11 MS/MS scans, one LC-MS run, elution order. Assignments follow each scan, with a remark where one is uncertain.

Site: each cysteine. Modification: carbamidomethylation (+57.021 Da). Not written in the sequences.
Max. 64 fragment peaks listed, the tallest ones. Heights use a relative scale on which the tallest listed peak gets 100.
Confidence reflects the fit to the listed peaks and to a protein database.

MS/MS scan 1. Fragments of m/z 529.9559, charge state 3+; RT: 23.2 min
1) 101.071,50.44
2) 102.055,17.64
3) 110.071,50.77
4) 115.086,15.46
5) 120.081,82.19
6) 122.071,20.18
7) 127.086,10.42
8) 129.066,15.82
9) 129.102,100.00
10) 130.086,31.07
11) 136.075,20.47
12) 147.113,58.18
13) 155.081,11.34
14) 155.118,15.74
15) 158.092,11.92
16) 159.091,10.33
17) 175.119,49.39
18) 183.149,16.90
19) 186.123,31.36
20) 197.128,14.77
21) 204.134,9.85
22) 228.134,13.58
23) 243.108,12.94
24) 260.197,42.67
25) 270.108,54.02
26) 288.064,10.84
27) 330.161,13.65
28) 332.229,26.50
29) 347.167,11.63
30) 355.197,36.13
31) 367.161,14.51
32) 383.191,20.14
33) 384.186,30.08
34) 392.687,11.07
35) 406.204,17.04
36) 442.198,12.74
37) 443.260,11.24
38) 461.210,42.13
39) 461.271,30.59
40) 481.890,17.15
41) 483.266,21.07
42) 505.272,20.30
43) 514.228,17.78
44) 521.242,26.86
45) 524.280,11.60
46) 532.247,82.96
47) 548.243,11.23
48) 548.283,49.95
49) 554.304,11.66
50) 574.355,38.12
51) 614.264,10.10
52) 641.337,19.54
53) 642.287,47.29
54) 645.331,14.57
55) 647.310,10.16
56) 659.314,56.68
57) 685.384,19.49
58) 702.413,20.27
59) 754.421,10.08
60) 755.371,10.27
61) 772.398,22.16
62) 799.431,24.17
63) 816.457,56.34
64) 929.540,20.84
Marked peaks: Imm-Q (101.07), Imm-E (102.06), Imm-F (120.08), y1-H2O (129.10), y1-NH3 (130.09), y1 (147.11), b2 (186.12), b6++ (330.16), y3 (332.23), b4-NH3 (367.16), b4 (384.19), y4-H2O (443.26), y4 (461.27), b5-NH3 (514.23), precursor-NH3+++ (524.28), y5 (574.36), b6-NH3 (642.29), b6 (659.31), y6-NH3 (685.38), y6 (702.41), b7-NH3 (755.37), b7 (772.40), y7-NH3 (799.43), y7 (816.46), y8 (929.54)
Candidates, best first:
1) KGTD[Dehydrated]FQLNQLEGKK - 60%
2) KGT[Dehydrated]DFQLNQLEGKK - 25%
Same sequence; the site is what is uncertain.

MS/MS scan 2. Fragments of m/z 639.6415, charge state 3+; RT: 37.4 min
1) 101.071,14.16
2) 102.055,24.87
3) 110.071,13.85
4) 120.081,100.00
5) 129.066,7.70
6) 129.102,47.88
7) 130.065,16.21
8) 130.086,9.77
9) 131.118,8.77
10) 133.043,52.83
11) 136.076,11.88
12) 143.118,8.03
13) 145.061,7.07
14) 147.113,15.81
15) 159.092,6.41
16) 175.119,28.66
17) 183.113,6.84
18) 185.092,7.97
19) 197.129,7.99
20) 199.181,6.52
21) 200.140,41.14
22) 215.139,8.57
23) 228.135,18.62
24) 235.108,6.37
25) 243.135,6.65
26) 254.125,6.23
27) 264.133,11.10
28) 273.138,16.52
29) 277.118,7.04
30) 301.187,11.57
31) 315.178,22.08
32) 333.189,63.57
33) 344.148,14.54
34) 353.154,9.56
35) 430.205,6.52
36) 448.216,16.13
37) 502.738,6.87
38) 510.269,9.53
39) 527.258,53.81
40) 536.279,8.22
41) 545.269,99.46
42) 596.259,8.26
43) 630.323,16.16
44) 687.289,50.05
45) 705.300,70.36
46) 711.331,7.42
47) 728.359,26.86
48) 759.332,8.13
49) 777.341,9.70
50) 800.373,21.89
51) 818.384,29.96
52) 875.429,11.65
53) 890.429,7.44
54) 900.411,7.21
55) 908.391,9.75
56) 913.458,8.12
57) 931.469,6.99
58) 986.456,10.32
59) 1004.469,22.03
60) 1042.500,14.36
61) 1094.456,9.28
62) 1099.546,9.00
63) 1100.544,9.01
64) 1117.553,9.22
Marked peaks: none
Candidates, best first: unknown

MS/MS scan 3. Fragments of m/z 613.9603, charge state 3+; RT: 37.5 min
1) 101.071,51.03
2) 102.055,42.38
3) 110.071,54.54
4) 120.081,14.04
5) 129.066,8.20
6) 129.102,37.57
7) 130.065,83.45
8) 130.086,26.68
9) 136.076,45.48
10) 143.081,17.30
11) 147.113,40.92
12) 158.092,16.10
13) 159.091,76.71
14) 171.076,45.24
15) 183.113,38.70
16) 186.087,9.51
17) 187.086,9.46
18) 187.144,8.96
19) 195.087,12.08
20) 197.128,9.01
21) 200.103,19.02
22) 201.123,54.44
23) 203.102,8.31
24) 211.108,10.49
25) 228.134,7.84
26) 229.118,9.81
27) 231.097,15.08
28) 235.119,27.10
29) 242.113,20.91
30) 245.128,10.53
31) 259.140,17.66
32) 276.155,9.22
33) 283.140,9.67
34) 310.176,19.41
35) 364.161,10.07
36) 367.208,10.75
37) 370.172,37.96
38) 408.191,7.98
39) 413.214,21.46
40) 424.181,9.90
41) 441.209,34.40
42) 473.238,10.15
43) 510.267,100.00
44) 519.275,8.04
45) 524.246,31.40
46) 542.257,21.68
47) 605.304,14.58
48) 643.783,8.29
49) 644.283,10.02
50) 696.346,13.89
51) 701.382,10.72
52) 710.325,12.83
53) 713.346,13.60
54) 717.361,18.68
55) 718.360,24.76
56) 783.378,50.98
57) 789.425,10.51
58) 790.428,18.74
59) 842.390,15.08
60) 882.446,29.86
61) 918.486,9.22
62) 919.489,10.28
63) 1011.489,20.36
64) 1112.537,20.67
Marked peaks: Imm-Q (101.07), Imm-E (102.06), Imm-H (110.07), int GA (129.07), y1-H2O (129.10), y1-NH3 (130.09), a2 (143.08), y1 (147.11), Imm-W (159.09), b2 (171.08), int AQ (200.10), int EV-CO (201.12), int TE-CO (203.10), int EV-H2O (211.11), int EV (229.12), int TE (231.10), int PH (235.12), b3 (242.11), y2 (276.16), int PHE (364.16), b4 (370.17), y3 (413.21), b5-NH3 (424.18), b5 (441.21), y4 (510.27), b6-H2O (524.25), b6 (542.26), y5 (696.35), b7-H2O (710.33), y6 (783.38), y7 (882.45), y8 (1011.49), y9 (1112.54)
Candidates, best first:
1) [Delta:H(2)C(2)]-SGAQATWTEVSWPHEK - 90%

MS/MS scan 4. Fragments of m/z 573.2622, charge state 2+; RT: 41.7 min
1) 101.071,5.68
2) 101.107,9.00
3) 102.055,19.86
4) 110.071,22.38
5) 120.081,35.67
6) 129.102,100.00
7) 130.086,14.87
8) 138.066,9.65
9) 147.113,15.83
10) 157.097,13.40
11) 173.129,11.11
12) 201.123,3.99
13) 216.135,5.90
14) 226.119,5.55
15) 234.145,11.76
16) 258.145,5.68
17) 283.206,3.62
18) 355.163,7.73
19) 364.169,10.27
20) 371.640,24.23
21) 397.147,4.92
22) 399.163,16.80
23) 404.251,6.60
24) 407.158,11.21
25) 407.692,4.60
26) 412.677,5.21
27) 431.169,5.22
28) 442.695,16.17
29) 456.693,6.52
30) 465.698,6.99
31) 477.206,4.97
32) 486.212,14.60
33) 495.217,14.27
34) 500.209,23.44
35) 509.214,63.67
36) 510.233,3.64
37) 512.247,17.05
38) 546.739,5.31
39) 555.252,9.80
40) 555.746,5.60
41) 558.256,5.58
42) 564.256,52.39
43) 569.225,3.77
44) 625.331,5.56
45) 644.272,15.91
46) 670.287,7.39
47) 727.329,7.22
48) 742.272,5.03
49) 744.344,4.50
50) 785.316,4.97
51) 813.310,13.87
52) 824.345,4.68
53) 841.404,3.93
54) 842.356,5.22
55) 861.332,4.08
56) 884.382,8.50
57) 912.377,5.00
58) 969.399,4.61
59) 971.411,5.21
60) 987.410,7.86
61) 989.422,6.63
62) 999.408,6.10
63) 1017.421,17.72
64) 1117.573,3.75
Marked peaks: Imm-K (101.11), Imm-F (120.08), a2 (129.10), y1-NH3 (130.09), y1 (147.11), b2 (157.10), y2-H2O (216.14), y2 (234.15), int AVS (258.15), y7-H2O++ (355.16), y7++ (364.17), y4 (404.25), y8-H2O++ (412.68), y9-H2O++ (486.21), y9++ (495.22), precursor-H2O++ (564.26), y7 (727.33), b7 (742.27), a8 (785.32), b8 (813.31), y8-H2O (824.35), y8 (842.36), a9 (884.38), b9 (912.38), y9-H2O (971.41), y9 (989.42), b10 (999.41)
Candidates, best first:
1) GVFDLGDAVSK and a calcium ion in place of two protons (+37.947 Da), position not fixed by the fragments - 90%

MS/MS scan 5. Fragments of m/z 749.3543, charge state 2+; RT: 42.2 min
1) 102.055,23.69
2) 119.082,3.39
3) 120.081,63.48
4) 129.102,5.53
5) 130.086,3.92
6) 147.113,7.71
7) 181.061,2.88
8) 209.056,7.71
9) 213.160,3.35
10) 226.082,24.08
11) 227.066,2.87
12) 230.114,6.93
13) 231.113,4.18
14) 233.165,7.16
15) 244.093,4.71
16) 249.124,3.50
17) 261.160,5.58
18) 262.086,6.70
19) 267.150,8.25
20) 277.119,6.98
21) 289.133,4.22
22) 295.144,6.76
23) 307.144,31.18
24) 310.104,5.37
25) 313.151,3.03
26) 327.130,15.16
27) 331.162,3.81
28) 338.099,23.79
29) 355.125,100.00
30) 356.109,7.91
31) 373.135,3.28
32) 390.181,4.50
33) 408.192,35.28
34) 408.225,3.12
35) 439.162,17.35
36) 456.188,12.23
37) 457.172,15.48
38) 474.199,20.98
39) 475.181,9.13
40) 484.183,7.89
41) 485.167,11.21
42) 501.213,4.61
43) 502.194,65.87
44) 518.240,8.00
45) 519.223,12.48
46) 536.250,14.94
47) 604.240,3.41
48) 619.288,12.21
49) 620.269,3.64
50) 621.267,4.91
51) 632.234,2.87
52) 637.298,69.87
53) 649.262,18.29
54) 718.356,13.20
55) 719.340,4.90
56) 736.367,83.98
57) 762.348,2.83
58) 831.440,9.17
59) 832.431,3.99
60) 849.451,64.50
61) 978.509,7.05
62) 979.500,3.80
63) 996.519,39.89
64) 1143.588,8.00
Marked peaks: a1 (102.06), Imm-F (120.08), y1-H2O (129.10), y1-NH3 (130.09), y1 (147.11), int IV (213.16), b2-H2O (226.08), b2-NH3 (227.07), int TQ (230.11), int FI-CO (233.17), b2 (244.09), int FI (261.16), int TC (262.09), int FF-CO (267.15), y2-H2O (289.13), int FF (295.14), y2 (307.14), int TQT-H2O (313.15), a3 (327.13), int TQT (331.16), b3-NH3 (338.10), b3 (355.13), y3-H2O (390.18), y3 (408.19), a4 (474.20), b4-H2O (484.18), b4-NH3 (485.17), b4 (502.19), y4-H2O (518.24), y4-NH3 (519.22), y4 (536.25), y5-H2O (619.29), y5-NH3 (620.27), a5 (621.27), b5-NH3 (632.23), y5 (637.30), b5 (649.26), y6-H2O (718.36), y6-NH3 (719.34), y6 (736.37), b6 (762.35), y7-H2O (831.44), y7-NH3 (832.43), y7 (849.45), y8-H2O (978.51), y8-NH3 (979.50), y8 (996.52), y9 (1143.59)
Candidates, best first:
1) ENE[Dehydrated]FFIVTQTCK - 85%

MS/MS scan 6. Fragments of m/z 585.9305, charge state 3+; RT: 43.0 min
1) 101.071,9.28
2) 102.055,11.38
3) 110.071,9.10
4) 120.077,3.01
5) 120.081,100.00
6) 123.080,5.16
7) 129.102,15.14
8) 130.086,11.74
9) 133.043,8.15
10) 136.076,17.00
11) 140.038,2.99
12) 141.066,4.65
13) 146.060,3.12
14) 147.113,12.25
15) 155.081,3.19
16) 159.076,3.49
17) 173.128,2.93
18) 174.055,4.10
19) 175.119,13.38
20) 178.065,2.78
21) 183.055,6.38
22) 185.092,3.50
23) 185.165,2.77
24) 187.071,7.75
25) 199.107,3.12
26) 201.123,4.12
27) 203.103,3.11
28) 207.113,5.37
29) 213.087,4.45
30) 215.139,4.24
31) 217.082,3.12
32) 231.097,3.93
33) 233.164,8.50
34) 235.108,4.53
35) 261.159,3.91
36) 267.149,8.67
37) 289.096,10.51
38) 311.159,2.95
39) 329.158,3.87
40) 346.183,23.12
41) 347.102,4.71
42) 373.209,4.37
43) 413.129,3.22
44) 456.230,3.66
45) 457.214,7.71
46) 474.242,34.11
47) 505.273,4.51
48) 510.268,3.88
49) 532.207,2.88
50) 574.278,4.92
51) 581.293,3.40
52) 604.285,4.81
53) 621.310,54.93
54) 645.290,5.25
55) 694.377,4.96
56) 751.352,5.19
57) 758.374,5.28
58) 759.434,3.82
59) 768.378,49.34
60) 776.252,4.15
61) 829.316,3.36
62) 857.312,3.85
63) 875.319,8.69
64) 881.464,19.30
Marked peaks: Imm-Q (101.07), Imm-E (102.06), Imm-F (120.08), Imm-C(cam) (133.04), a2 (159.08), y1 (175.12), b2 (187.07), int LF-CO (233.16), int LF (261.16), int CQ (289.10), y5++ (311.16), y3-NH3 (329.16), y3 (346.18), b3 (347.10), y4-H2O (456.23), y4-NH3 (457.21), y4 (474.24), y5-NH3 (604.29), y5 (621.31), y6-NH3 (751.35), y6 (768.38), b7 (776.25), b8-H2O (857.31), b8 (875.32), y7 (881.46)
Candidates, best first:
1) GECQS[Formyl]EGVLFFQGNR - 85%

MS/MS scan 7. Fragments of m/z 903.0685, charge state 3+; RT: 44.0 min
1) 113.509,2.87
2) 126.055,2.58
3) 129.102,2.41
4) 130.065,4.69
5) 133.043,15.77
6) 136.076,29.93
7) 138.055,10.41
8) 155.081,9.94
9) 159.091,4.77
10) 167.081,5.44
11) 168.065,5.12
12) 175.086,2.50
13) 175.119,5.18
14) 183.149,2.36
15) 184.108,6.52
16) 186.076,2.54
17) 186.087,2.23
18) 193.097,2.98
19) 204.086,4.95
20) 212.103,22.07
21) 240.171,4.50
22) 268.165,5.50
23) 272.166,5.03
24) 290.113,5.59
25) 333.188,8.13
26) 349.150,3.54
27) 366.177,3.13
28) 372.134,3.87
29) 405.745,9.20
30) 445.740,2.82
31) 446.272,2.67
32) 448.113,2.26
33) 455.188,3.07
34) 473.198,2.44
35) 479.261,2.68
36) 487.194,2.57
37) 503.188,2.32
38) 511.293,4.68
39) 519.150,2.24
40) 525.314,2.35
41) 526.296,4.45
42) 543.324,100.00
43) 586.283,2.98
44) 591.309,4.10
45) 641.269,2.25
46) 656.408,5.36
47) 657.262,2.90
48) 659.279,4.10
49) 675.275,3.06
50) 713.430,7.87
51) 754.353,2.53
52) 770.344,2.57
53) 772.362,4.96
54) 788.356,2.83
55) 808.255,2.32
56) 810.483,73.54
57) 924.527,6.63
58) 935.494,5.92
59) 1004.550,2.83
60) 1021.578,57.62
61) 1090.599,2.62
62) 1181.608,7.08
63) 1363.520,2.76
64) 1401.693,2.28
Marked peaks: Imm-C(cam) (133.04), Imm-Y (136.08), int PG (155.08), Imm-W (159.09), a1 (175.09), y1 (175.12), int PN-CO (184.11), int GQ (186.09), int PN (212.10), int PGI (268.17), y5++ (272.17), a2 (290.11), y3 (333.19), int GAGY (349.15), int PNPG (366.18), int CPN (372.13), y8++ (405.75), y4 (446.27), int CDDG (448.11), int PNPGI (479.26), b4 (503.19), y10++ (511.29), y5-H2O (525.31), y5-NH3 (526.30), y5 (543.32), y11++ (591.31), y6 (656.41), b6-H2O (657.26), b6 (675.28), y7 (713.43), b7-H2O (770.34), b7 (788.36), y8 (810.48), y9 (924.53), y10-NH3 (1004.55), y10 (1021.58), y11 (1181.61), b13 (1363.52), y13 (1401.69)
Candidates, best first:
1) W[Oxidation]DGQTAICDDGAGYCPNPGIPIGTR - 55%

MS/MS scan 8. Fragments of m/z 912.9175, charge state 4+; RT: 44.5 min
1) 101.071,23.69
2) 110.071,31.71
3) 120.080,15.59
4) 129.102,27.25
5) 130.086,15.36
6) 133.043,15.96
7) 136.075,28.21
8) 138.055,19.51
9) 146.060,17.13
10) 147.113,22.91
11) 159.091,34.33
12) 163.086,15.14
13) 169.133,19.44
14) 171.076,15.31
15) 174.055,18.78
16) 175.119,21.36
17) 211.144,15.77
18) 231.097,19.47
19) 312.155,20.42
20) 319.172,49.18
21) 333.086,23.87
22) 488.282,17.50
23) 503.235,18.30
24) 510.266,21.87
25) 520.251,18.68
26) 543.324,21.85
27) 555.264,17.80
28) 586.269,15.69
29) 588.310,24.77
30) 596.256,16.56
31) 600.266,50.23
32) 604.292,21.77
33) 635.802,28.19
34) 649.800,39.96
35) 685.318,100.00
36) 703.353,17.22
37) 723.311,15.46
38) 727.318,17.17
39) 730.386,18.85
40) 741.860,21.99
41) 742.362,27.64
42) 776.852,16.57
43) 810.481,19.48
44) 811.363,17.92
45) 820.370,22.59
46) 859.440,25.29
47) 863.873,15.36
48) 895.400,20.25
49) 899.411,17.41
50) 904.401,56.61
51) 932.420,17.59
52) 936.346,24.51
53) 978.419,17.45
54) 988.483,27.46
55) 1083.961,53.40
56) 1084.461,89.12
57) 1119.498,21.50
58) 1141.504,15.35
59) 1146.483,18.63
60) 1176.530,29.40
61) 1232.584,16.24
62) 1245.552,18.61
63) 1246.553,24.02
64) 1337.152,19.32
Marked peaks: Imm-H (110.07), Imm-F (120.08), y1-H2O (129.10), y1-NH3 (130.09), Imm-C(cam) (133.04), y1 (147.11), int GDC (333.09), b9++ (520.25), y9++ (555.26), b10++ (600.27), y5 (604.29), b11++ (649.80), b12++ (685.32), b6 (730.39), b13++ (741.86), b13++ M+1 (742.36), y17++ (978.42)
Candidates, best first:
1) ERFPSLHGDCVALPNGDDGECRGNLFMDINN[Deamidated]K - 30%
2) ERFPSLHGDCVALPN[Deamidated]GDDGECRGNLFMDINNK - 20%
3) ERFPSLHGDCVALPNGDDGECRGN[Deamidated]LFMDINNK - 15%
4) ERFPSLHGDCVALPNGDDGECRGNLFMDIN[Deamidated]NK - 10%
Same sequence; the site is what is uncertain.

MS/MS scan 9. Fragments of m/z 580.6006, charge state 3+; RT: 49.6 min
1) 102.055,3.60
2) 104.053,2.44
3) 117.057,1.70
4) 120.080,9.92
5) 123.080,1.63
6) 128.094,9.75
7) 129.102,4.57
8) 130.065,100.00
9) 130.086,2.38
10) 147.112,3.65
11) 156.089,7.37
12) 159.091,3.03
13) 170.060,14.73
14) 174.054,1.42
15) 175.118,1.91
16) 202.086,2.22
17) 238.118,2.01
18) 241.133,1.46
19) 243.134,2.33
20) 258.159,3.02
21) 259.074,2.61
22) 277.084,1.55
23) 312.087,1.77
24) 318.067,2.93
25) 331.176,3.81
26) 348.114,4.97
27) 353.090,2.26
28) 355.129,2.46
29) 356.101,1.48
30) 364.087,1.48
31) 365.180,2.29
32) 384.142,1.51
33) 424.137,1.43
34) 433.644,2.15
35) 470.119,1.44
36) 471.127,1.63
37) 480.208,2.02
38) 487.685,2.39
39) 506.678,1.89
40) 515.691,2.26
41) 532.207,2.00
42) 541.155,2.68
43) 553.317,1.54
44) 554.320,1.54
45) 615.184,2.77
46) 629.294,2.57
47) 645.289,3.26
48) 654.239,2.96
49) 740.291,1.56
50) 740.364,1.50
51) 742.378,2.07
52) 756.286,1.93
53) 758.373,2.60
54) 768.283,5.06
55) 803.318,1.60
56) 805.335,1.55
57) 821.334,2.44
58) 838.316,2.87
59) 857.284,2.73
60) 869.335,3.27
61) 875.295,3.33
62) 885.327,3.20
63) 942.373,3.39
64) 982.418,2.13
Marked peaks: Imm-E (102.06), Imm-M (104.05), y1-H2O (129.10), y1-NH3 (130.09), y1 (147.11), Imm-W (159.09), b3-CH4SO (238.12), y2 (365.18), y3 (480.21), b5 (532.21), b6 (645.29), y5 (740.29), b7-H2O (740.36), b7 (758.37), y6 (869.34), y7 (982.42)
Candidates, best first:
1) M[Oxidation]GPTELLIEMEDW[Dioxidation]K - 35%

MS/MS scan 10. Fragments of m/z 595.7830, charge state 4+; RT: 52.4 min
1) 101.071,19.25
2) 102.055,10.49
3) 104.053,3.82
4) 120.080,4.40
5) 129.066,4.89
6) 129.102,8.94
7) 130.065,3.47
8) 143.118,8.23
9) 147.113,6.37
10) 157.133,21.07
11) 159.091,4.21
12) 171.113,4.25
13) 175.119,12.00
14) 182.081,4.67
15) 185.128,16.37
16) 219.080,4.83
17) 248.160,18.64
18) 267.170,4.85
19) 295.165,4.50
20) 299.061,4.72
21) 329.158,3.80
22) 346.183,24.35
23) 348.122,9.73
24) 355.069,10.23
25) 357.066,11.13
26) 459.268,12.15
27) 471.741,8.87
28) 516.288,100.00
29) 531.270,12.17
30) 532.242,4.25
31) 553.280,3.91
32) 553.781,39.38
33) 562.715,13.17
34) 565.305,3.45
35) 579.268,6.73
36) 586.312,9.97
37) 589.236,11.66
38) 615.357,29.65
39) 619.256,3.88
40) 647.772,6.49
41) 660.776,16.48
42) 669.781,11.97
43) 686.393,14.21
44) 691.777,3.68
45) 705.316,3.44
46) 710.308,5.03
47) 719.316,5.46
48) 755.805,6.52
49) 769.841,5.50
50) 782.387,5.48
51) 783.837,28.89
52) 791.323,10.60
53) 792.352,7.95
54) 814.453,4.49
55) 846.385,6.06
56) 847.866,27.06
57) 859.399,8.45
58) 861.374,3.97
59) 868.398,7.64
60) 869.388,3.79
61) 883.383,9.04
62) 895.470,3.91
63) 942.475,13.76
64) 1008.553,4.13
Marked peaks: Imm-Q (101.07), Imm-E (102.06), Imm-M (104.05), a2 (157.13), y1 (175.12), b2 (185.13), y3-NH3 (329.16), y3 (346.18), int SME (348.12), y4 (459.27), y5 (516.29), b5 (532.24), y6 (615.36), y7 (686.39), y8 (814.45), y16-H2O++ (859.40), y16++ (868.40)
Candidates, best first:
1) IASMEIPNDDITVEQAVGLGNR + a calcium ion in place of two protons (+37.947 Da) (site open) - 40%

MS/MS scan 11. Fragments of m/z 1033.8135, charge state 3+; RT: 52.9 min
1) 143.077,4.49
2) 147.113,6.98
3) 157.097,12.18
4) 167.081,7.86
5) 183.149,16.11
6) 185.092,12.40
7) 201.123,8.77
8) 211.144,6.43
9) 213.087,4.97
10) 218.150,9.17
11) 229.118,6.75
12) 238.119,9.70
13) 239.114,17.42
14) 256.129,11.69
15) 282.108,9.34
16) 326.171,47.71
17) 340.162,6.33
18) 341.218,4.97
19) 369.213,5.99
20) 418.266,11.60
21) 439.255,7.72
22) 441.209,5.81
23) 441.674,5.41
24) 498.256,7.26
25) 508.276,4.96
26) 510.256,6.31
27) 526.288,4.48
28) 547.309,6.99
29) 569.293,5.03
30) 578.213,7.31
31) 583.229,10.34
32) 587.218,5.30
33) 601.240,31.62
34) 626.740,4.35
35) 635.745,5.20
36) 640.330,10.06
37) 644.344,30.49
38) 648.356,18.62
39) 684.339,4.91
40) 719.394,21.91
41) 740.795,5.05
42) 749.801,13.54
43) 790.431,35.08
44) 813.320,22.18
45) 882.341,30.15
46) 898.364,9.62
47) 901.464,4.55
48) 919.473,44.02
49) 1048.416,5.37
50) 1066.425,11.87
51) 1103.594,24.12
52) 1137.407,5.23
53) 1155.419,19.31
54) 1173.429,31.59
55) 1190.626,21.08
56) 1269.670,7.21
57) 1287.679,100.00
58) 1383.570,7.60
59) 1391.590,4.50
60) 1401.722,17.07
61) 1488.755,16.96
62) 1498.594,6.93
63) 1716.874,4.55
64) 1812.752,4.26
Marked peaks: y1 (147.11), int SP-CO (157.10), int SP-H2O (167.08), int PI-CO (183.15), int SP (185.09), y2-NH3 (201.12), int PI (211.14), int PD (213.09), y2 (218.15), int ID (229.12), int PSA-H2O (238.12), b2 (239.11), int PSA (256.13), int PID (326.17), b3 (340.16), int PSAL (369.21), y4 (418.27), int PIDL (439.26), b4 (441.21), int PSALE (498.26), int PIDLS (526.29), y5 (547.31), int PSALEA (569.29), b10-H2O++ (578.21), b5-H2O (583.23), b10++ (587.22), b5 (601.24), b11-H2O++ (626.74), b11++ (635.75), int PIDLSN (640.33), y13++ (644.34), y6 (648.36), y7 (719.39), b13-H2O++ (740.80), b13++ (749.80), y8 (790.43), b7 (813.32), b16-NH3++ (898.36), y9-H2O (901.46), y9 (919.47), y11 (1103.59), b10-H2O (1155.42), b10 (1173.43), y12 (1190.63), y13-H2O (1269.67), y13 (1287.68), b12 (1383.57), y14 (1401.72), y15 (1488.76), b13 (1498.59), y17 (1716.87), b16 (1812.75)
Candidates, best first:
1) THTTCPDCP[Oxidation]SPIDLSNPSALEAATESLAK - 70%

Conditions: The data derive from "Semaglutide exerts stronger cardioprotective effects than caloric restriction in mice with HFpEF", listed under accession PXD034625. Sample organism: Mus musculus. Aged female mice were fed a high-fat diet with angiotensin II infusion to model HFpEF, then treated with semaglutide, vehicle or pair feeding, and compared with chow controls. Left ventricle and plasma proteomes were measured. Sample conditions: material: blood plasma. enzyme=trypsin. The technique used to fragment the peptides was HCD.